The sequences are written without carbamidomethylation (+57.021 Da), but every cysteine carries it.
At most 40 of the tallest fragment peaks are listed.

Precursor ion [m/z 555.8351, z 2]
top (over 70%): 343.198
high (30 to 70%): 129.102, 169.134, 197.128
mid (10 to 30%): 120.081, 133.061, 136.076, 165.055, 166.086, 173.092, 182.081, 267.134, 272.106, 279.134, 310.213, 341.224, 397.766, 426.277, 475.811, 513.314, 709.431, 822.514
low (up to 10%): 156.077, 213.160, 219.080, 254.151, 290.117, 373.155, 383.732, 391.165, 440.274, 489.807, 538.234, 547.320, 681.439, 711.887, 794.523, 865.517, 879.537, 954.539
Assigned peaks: y1 = 133.061 | b8^2 = 440.274 | b9^2 = 489.807 | b4 = 513.314 | precursor-NH3^2 = 547.320 | a6 = 681.439 | b6 = 709.431 | a7 = 794.523 | b7 = 822.514 | b8 = 879.537
ID: DRLKPVIGVN
Confidence: 90%
Modified residues: none | Monoisotopic mass: 1109.6557 Da | Backbone bonds with an ion: 5 of 9 | From protein: NAD kinase 2, mitochondrial (NADK2, Q4G0N4) | Position in protein: 173-182 | Organism: Homo sapiens | Stretches of unproven order: D1-K4, P5-V6

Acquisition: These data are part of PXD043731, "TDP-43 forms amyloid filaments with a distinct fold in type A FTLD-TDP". The material is from Homo sapiens. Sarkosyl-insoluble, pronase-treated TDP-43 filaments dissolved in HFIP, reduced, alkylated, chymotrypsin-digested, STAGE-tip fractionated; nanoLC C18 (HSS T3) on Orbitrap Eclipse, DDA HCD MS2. Enzymatic digestion was performed using chymotrypsin. Mass spectrometer Orbitrap Eclipse, fragmentation HCD.